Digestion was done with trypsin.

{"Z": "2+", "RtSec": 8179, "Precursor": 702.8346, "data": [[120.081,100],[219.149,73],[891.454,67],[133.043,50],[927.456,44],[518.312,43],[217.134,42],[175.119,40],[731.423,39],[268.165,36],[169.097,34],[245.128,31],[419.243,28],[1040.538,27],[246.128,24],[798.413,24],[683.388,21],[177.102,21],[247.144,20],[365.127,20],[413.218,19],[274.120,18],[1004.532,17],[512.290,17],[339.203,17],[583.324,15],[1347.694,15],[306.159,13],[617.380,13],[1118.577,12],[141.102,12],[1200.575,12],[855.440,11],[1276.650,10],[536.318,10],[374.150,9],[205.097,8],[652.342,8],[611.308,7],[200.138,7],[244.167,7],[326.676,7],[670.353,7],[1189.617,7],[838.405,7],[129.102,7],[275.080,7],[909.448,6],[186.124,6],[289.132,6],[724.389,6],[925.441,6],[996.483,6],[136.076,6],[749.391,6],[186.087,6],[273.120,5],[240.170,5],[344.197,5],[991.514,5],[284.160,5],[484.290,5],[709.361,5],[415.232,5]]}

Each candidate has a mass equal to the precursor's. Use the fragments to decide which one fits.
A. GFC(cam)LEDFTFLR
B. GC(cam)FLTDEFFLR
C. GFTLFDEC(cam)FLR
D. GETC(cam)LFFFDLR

Which one? A, GFC(cam)LEDFTFLR.

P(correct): 99%
Explained peaks:
immonium F 120.08
immonium C(cam) 133.04
y1 175.12
a2 177.10
b2 205.10
b3 365.13
y4-H2O 518.31
y4 536.32
y5 683.39
y6 798.41
y7-H2O 909.45
y7 927.46
y8 1040.54
y9 1200.58